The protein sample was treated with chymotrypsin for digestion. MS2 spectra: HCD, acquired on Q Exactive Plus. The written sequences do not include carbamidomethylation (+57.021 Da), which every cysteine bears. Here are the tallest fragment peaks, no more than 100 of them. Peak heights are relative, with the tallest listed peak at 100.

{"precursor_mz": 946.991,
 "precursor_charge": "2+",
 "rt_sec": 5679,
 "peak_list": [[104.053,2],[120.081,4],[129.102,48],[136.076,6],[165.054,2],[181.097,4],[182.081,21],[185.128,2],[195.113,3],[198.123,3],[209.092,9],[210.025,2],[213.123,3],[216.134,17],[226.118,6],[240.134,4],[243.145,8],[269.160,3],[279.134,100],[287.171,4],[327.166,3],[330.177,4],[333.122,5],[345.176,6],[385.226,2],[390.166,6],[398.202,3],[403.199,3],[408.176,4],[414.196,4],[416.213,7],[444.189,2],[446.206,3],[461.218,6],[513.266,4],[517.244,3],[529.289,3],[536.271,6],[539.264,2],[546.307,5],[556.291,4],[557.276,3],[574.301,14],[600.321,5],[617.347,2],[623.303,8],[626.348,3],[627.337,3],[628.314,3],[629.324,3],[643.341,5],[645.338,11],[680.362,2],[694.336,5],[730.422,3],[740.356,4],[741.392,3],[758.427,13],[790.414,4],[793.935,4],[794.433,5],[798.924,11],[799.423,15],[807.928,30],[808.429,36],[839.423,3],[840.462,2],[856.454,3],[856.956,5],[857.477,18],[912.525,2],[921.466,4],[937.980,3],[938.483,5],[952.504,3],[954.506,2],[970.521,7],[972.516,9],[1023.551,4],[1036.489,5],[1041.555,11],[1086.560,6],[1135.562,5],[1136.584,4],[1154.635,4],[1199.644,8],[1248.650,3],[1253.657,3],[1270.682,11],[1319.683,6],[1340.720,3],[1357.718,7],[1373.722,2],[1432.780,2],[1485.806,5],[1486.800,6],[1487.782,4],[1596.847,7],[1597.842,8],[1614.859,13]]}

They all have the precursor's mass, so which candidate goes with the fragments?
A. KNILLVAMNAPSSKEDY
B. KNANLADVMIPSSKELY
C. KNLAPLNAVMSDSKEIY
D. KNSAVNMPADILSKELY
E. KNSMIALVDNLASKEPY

Best fit: E
Per candidate, the matched b and y ions number 4 for A, 4 for B, 3 for C, 4 for D and 27 for E.

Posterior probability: 0.99
Identified fragments:
279.134  y2
808.429  b15^2 iso1
807.928  b15^2
182.081  y1
216.134  internal-SK
799.423  b15-17^2
574.301  b5
758.427  b7
1614.859  b15
645.338  b6
798.924  b15-18^2
1270.682  b12
972.516  b9
623.303  y5
1597.842  b15-18 iso1
243.145  b2
1199.644  b11
1357.718  b13
1596.847  b15-18
416.213  internal-ASKE
345.176  internal-SKE
536.271  y4
1486.800  b14 iso1
1086.560  b10
390.166  y3-18
226.118  b2-17
136.076  Y immonium
461.218  b4
1319.683  y12
1036.489  y9
546.307  a5
938.483  precursor-17^2
1485.806  b14
1135.562  y10
600.321  b11^2
333.122  internal-NSM
694.336  y6
856.956  b16^2 iso1
408.176  y3
287.171  internal-ASK
921.466  y8
414.196  internal-DNLA
556.291  b5-18
330.177  b3
557.276  b5-17
1248.650  y11
446.206  internal-NSMI
730.422  a7
628.314  b6-17
741.392  b7-17
403.199  internal-SMIA
198.123  internal-SK-18
937.980  precursor-18^2
1253.657  b12-17
856.454  b16^2
327.166  internal-SKE-18
269.160  internal-ASK-18
840.462  b8-17
104.053  M immonium
444.189  b4-17
954.506  b9-18
617.347  a6
185.128  internal-IA